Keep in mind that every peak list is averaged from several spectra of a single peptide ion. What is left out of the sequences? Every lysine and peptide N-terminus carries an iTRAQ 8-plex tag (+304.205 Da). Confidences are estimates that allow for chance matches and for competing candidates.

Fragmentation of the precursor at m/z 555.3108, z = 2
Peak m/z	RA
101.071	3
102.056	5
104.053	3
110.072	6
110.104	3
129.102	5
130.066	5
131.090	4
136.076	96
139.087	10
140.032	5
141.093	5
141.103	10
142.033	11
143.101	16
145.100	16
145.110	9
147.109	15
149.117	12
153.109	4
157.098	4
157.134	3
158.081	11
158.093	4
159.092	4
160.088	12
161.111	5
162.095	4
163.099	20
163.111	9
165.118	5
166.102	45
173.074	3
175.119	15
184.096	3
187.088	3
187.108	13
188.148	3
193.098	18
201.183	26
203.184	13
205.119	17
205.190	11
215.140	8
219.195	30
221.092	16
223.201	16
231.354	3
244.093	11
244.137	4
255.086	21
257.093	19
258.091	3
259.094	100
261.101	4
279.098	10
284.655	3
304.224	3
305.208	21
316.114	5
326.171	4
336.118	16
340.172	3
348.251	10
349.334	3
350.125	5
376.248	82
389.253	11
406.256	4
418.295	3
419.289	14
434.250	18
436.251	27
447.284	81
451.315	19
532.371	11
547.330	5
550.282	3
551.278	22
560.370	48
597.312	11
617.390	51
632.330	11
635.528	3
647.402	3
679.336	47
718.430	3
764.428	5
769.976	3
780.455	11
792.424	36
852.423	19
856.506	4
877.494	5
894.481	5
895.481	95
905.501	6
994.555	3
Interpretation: AALGYDVP, probability 0.99
Modified residues: only the fixed ones; Matched intensity: 37%; Protein: Oxidoreductase YdhF (ydhF, P76187); Protein positions: 291-298; Protein's organism: Escherichia coli
Fragment matches: y2 at 215.140; b1 at 376.248; b2 at 447.284; b3 at 560.370; b4 at 617.390; b5 at 780.455; b6 at 895.481; b7 at 994.555; a1 at 348.251; a2 at 419.289; a3 at 532.371; int. GYD at 336.118; imm. Y at 136.076; cleaved tag at 305.208

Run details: The material is from Escherichia coli. Dissociation method: HCD.